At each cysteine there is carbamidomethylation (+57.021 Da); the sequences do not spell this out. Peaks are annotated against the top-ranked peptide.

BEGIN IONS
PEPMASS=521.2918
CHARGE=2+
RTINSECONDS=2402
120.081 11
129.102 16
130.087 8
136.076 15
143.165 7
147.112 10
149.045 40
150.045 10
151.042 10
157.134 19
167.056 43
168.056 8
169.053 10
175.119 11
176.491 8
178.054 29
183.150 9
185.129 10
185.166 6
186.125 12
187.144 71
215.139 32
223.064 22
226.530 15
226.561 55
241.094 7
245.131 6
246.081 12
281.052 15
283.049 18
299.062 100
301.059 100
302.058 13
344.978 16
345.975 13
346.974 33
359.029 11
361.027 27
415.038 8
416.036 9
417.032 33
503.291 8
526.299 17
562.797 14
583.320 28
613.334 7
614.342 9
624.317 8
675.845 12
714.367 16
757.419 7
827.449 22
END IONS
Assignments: 147.112 y1 +K, 526.299 y6, 583.320 y7 +G, 714.367 y8 +M, 827.449 y9 +L, 215.139 b2 +TI, 613.334 b6, 129.102 y1-H2O, 130.087 y1-NH3, 186.125 y2-H2O, 187.144 a2
Rank 1: TILMGPPGAGK, probability 99%
Formula: C46H80N12O13S
Calculated mass: 1040.5689 Da
Error: +0.2 ppm
Bond coverage: 6 of 10
Precursor neutral mass: 1040.569 Da
Residues the ladder does not order: T1-I2, P7-G10

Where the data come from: Origin (species): Fomitopsis pinicola. Proteins were cut into peptides with trypsin. Acquisition instrument: Orbitrap Exploris 480.